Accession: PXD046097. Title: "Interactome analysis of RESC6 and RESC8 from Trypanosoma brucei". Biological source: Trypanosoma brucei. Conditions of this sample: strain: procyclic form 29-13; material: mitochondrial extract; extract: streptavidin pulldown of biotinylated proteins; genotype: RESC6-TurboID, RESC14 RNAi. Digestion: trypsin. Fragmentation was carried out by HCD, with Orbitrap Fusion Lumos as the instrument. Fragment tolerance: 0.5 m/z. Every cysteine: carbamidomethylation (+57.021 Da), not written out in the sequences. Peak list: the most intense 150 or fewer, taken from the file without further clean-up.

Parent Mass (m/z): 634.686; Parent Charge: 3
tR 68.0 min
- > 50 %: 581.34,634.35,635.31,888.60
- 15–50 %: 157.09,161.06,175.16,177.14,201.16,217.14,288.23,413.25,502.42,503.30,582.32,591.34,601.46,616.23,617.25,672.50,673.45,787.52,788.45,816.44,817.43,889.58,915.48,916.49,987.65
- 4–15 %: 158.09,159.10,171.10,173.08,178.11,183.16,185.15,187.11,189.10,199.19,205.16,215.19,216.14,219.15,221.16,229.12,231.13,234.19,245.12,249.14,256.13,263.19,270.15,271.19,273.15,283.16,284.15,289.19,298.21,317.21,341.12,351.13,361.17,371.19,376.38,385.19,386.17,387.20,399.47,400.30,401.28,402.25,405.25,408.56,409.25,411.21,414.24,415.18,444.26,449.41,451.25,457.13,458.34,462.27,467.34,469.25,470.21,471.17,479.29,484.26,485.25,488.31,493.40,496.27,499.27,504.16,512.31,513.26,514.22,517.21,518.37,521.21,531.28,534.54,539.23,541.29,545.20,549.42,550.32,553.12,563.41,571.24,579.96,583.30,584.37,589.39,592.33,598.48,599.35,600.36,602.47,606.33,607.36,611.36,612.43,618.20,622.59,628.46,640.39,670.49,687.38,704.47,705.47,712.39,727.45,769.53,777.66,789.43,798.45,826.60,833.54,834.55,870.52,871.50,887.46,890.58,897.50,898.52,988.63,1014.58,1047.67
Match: STSKPWEVVTDAVTLIR
Confidence: 99%
PTMs: none
Molecular formula: C85H140N22O27
Calculated mass: 1901.0258 Da
Explained intensity: 38%
Cleavages seen: 12 of 16
Precursor neutral mass: 1901.036 Da
Marked peaks: y8 888.60, y6 672.50, y4 502.42, b8 915.48, y7 787.52, y1-H2O 157.09, b7 816.44, y5 601.46, y8 iso1 889.58, y1 175.16, y3^2+ 201.16, y9 987.65, b7 iso1 817.43, b8 iso1 916.49, y4 iso1 503.30, y6 iso1 673.45, y2 288.23, y5 iso1 602.47, y3 401.28, b2 189.10, b2-H2O 171.10, y9 iso1 988.63, W immonium 159.10, b8^2+ 458.34, b9 1014.58, y7-H2O 769.53, b4-NH3 387.20, y2-NH3 271.19, b5-NH3 484.26, b7-H2O 798.45, y8-H2O 870.52, b6 687.38